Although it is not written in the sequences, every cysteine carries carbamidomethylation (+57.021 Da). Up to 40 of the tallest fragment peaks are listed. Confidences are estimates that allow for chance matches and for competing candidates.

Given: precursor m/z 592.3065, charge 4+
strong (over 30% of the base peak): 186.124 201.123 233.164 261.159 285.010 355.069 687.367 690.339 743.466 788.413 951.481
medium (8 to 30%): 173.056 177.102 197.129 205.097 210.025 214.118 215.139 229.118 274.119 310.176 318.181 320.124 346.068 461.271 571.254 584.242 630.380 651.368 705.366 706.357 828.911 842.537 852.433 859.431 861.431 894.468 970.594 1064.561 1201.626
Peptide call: N(+0.98)GFLFIQTDKHIYTPEQSVK
Conf.: 85%
PTMs: deamidation on N1 | Molecular formula: C109H164N26O33 | Monoisotopic mass: 2365.1954 Da | Error: +0.6 ppm | Matched intensity: 26% | Backbone bonds with an ion: 8 of 19 | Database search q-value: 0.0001 | Protein match: Complement C5 isoform X1 (c5, A0A1S3PRG9) | Observed mass: 2365.197 Da
Assigned peaks: 173.056: b(2)+ | 318.181: internal-GFL | 320.124: b(3)+ | 461.271: y(4)+ | 687.367: y(6)+ | 788.413: y(7)+ | 828.911: y(14)-NH3++ | 951.481: y(8)+ | 1064.561: y(9)+ | 1201.626: y(10)+

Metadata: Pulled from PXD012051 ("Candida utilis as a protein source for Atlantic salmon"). organism=Salmo salar. Atlantic salmon were fed a fishmeal control diet or diets with soybean meal and/or Candida utilis yeast to study distal intestine responses and plasma proteome changes. Plasma from four fish per diet (fishmeal, soybean meal, soybean meal plus 200 g/kg C. utilis, fishmeal plus 200 g/kg C. utilis) was sampled after 30 days of feeding and analysed by label-free proteomics. Proteins were subjected to digestion with trypsin. The instrument in this experiment was Q Exactive.